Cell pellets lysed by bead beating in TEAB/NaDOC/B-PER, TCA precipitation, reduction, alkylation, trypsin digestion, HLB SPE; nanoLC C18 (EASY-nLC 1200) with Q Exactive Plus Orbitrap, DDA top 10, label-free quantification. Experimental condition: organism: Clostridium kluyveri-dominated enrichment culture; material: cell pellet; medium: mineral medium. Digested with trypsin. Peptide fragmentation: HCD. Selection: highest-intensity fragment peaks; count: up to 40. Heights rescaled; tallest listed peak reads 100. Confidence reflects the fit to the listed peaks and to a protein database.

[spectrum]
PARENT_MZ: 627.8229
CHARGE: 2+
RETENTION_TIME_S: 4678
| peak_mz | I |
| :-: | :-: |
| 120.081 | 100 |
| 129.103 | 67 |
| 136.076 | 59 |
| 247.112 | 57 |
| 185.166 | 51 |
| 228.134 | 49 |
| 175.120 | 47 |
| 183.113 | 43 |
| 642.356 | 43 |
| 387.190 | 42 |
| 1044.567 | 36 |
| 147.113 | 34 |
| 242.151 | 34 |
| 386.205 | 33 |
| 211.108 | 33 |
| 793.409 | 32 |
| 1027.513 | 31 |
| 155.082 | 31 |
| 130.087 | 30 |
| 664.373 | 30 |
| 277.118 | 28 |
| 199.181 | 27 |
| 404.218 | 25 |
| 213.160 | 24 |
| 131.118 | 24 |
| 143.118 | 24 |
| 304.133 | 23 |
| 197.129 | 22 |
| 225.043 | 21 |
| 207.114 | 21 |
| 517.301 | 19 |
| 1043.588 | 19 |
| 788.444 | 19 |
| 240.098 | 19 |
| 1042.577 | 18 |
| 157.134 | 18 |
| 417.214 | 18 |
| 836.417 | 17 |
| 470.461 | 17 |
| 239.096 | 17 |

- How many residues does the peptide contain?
  10 amino acid residues.

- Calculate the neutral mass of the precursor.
  1253.631 Da [(m/z − 1.00728) × 2].

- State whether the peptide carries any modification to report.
  No.

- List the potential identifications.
  1. LNSFEFIQEK 0.99

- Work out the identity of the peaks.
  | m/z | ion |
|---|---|
| 120.081 | immonium F |
| 129.103 | y1-18 |
| 130.087 | y1-17 |
| 147.113 | y1 |
| 211.108 | b2-17 |
| 228.134 | b2 |
| 386.205 | y3-18 |
| 387.190 | y3-17 |
| 404.218 | y3 |
| 517.301 | y4 |
| 664.373 | y5 |
| 793.409 | y6 |
| 1027.513 | y8 |

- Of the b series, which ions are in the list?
  b2.